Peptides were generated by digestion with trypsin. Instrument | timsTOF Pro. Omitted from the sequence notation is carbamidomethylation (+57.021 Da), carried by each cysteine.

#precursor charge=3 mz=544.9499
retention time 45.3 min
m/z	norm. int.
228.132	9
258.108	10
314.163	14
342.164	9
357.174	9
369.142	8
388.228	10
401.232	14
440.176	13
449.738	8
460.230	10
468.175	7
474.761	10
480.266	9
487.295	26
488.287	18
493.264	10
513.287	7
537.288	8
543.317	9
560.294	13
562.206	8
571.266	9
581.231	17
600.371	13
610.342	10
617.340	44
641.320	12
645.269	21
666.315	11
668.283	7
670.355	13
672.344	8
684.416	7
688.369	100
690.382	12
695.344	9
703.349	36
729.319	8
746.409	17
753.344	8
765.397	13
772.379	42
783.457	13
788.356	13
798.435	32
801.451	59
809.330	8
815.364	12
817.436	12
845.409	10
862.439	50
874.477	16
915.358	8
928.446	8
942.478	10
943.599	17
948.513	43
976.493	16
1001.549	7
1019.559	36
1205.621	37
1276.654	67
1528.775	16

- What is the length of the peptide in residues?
  Peptide length = 15 residues.

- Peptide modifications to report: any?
  Negative.

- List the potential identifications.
  1. NLEAGEAFLAENAKR, probability 99%

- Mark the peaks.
  228.132 (b2) | 258.108 (internal EAG) | 357.174 (b3) | 401.232 (y7++) | 474.761 (y8++) | 488.287 (y4) | 617.340 (y5) | 668.283 (b7-NH3) | 670.355 (y6-H2O) | 688.369 (y6) | 703.349 (y13++) | 783.457 (y7-H2O) | 801.451 (y7) | 815.364 (b8-NH3) | 928.446 (b9-NH3) | 948.513 (y8) | 1001.549 (y9-H2O) | 1019.559 (y9) | 1205.621 (y11) | 1276.654 (y12)

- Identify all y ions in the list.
  y4, y5, y6, y7, y8, y9, y11, y12 and y13.

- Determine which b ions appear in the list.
  b2 and b3.